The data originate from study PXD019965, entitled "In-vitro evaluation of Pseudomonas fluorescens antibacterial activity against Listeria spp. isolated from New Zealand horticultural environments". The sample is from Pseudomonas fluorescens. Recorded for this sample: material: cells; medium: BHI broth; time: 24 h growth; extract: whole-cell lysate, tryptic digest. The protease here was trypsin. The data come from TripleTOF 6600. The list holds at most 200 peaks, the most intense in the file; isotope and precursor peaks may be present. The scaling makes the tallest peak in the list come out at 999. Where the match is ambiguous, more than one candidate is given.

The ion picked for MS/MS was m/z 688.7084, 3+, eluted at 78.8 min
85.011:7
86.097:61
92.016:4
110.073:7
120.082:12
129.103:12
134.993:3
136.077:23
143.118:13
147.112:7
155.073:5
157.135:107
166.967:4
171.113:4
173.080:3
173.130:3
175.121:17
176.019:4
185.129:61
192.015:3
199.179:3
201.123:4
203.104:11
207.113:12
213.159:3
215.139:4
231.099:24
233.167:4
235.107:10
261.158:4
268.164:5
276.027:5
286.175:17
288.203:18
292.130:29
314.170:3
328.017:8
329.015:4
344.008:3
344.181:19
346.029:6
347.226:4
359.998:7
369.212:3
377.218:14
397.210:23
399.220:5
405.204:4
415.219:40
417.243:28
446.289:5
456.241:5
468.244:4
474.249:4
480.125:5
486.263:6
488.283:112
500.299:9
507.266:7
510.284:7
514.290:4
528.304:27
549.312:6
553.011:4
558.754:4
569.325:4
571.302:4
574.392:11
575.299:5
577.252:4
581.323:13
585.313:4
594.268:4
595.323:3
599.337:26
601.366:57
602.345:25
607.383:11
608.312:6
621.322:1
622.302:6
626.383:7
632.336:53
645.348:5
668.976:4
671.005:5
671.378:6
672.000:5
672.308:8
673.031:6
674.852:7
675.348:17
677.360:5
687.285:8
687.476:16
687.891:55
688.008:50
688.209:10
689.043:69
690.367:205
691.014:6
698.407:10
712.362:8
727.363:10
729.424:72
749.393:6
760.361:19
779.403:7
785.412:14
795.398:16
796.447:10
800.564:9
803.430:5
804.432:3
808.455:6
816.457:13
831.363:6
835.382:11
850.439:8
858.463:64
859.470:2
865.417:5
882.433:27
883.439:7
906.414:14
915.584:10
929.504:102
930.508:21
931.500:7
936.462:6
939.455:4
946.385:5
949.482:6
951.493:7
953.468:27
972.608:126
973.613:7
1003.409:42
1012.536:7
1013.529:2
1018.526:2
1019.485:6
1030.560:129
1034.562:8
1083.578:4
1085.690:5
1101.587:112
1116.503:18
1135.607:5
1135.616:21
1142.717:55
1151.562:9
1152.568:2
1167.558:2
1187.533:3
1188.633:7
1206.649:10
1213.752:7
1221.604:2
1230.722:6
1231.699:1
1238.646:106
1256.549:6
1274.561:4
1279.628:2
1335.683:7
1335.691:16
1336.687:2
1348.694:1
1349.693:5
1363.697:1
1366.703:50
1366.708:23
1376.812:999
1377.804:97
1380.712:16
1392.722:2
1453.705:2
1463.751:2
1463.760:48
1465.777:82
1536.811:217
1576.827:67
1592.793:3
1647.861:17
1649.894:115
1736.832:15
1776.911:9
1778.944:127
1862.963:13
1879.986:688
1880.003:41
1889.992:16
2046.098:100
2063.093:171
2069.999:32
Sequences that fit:
- AITELAVQHATAEQIAELR | 50%
- AITELAVQHATAEQLAELR | 50%
Peaks accounted for for the first candidate:
L/I immonium 86.097
H immonium 110.073
internal AV-CO 143.118
a2 157.135
internal AV 171.113
y1 175.121
b2 185.129
internal TE-CO 203.104
internal IT 215.139
internal TE 231.099
b3-H2O 268.164
b3 286.175
y2 288.203
internal ELA 314.170
internal ITE 344.181
b4-H2O 397.210
b4 415.219
y3 417.243
y4 488.283
y9-NH3++ 507.266
b5 528.304
b6-H2O 581.323
b6 599.337
y5 601.366
y12-H2O++ 674.852
y12-NH3++ 675.348
b7 698.407
y6 729.424
b8-H2O 808.455
y7 858.463
y7 13C 859.470
y8 929.504
y8 13C 930.508
y17-H2O++ 931.500
y9-H2O 1012.536
y9 1030.560
b10 1034.562
y10-H2O 1083.578
y10 1101.587
b11 1135.616
b12-H2O 1188.633
b12 1206.649
y11 1238.646
b13 1335.691
b13 13C 1336.687
y12-H2O 1348.694
y12-NH3 1349.693
y12 1366.708
b14 1463.760
y13 1465.777
y14 1536.811
b15 1576.827
b16 1647.861
y15 1649.894
b17 1776.911
y16 1778.944
y17-NH3 1862.963
y17 1879.986
b18 1889.992
Probably co-isolated: YAGIGDIIKVTVK (2+, m/z 688.91): y1 147.112, b2 235.107, b3 292.130, y3 347.226, y5 574.392, y6 687.476, y7 800.564, b8 803.430, y8 915.584, y9 972.608, y10 1085.690, y11 1142.717, y12 1213.752